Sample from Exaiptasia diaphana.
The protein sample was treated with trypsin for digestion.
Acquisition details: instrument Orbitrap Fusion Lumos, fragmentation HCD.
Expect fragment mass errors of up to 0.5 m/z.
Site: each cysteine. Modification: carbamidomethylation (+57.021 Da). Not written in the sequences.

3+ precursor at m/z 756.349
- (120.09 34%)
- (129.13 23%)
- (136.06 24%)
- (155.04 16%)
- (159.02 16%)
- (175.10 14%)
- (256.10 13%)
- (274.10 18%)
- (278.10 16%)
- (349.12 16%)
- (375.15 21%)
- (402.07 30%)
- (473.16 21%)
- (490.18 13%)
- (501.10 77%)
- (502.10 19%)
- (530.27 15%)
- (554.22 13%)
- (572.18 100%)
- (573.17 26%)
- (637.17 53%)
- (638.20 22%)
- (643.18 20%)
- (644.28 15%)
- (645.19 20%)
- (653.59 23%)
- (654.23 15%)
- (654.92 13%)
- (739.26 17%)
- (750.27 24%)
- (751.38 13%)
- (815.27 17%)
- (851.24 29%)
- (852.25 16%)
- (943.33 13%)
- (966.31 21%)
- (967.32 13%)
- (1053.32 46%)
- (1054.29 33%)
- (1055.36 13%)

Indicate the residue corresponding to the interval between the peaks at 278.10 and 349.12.
Spacing 71.02 -> alanine (A), residue mass 71.04.

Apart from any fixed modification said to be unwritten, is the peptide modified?
No modifications to list.

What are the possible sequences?
YNAYGASSFPGVSDTIFDAER (99%)

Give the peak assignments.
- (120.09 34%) F immonium
- (129.13 23%) ?
- (136.06 24%) Y immonium
- (155.04 16%) ?
- (159.02 16%) ?
- (175.10 14%) y1
- (256.10 13%) ?
- (274.10 18%) ?
- (278.10 16%) b2
- (349.12 16%) b3
- (375.15 21%) y3
- (402.07 30%) ?
- (473.16 21%) y4-17
- (490.18 13%) y4
- (501.10 77%) ?
- (502.10 19%) ?
- (530.27 15%) ?
- (554.22 13%) ?
- (572.18 100%) ?
- (573.17 26%) ?
- (637.17 53%) y5
- (638.20 22%) y5 M+1
- (643.18 20%) ?
- (644.28 15%) ?
- (645.19 20%) ?
- (653.59 23%) y12^2
- (654.23 15%) ?
- (654.92 13%) ?
- (739.26 17%) ?
- (750.27 24%) y6
- (751.38 13%) y6 M+1
- (815.27 17%) ?
- (851.24 29%) y7
- (852.25 16%) y7 M+1
- (943.33 13%) b9-18
- (966.31 21%) y8
- (967.32 13%) y8 M+1
- (1053.32 46%) y9
- (1054.29 33%) y9 M+1
- (1055.36 13%) ?

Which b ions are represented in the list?
b2 and b3.

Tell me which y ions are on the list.
y1, y3, y4, y5, y6, y7, y8, y9 and y12.

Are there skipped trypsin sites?
Zero missed sites.